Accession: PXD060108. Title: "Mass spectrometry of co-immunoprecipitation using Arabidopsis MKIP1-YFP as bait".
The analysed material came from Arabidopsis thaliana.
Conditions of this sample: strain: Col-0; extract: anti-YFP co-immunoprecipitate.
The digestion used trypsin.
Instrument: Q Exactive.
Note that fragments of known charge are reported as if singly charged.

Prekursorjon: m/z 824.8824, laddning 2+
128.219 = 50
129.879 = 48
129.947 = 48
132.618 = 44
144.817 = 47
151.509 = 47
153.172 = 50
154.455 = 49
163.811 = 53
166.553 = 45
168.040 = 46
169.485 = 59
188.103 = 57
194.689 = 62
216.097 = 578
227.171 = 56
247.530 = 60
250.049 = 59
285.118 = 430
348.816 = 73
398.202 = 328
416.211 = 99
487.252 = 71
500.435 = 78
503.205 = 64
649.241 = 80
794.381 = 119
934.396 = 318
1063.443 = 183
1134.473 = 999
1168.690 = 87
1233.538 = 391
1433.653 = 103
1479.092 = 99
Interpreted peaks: 188.103 = a2 | 216.097 = b2 | 285.118 = b3-H2O | 398.202 = b4-H2O | 416.211 = b4 | 934.396 = y8 | 1063.443 = y9 | 1134.473 = y10 | 1233.538 = y11 | 1433.653 = y13
Best candidate: NTSLVAEDDEEADIK, probable
Modified residues: none; Chemical formula: C67H109N17O31; Error: +1.6 ppm; Backbone bonds with an ion: 5 of 14; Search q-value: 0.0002